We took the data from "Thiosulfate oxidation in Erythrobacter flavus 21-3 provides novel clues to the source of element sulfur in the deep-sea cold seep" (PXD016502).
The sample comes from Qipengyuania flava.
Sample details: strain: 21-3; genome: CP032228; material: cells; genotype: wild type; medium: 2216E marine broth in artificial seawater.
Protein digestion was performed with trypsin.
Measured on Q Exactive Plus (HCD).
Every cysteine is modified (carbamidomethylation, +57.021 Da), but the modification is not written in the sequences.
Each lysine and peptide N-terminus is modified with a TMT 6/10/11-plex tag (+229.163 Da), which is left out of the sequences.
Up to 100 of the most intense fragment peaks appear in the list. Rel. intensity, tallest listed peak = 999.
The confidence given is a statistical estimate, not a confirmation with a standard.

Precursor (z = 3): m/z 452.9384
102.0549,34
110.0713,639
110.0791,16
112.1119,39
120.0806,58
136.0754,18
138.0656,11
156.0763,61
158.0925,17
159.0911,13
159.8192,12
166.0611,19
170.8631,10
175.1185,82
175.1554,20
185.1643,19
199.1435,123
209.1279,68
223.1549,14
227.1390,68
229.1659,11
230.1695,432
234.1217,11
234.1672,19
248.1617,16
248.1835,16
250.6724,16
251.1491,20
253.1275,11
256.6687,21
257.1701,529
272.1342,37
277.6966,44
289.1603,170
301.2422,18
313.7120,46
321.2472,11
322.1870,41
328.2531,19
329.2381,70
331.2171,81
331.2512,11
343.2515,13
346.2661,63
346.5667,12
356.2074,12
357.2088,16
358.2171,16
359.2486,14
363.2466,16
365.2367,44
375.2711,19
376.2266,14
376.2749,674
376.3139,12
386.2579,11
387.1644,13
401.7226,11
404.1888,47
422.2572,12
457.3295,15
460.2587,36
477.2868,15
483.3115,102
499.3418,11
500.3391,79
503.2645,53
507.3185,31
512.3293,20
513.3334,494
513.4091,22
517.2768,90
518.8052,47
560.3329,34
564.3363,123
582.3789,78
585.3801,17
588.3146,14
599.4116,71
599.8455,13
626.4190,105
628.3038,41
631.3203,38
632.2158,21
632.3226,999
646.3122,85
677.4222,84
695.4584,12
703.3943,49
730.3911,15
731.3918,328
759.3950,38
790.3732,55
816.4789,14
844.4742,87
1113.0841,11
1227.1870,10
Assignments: y1 at 376.2749; y2 at 513.3334; y2++ at 257.1701; y3 at 626.4190; y3++ at 313.7120; y4++ at 363.2466; b1 at 331.2171; b3 at 632.3226; b4 at 731.3918; b5 at 844.4742; y1-NH3 at 359.2486; a4 at 703.3943; a5 at 816.4789; int LH-CO at 223.1549; int LH at 251.1491; immonium H at 110.0713; immonium W at 159.0911; intact tag at 230.1695
Suggested sequence: TWDVLHK, 0.98
PTMs: only the fixed ones
Chemical formula: C58[13C]8H103N13[15N]2O15
Calculated mass: 1355.7967 Da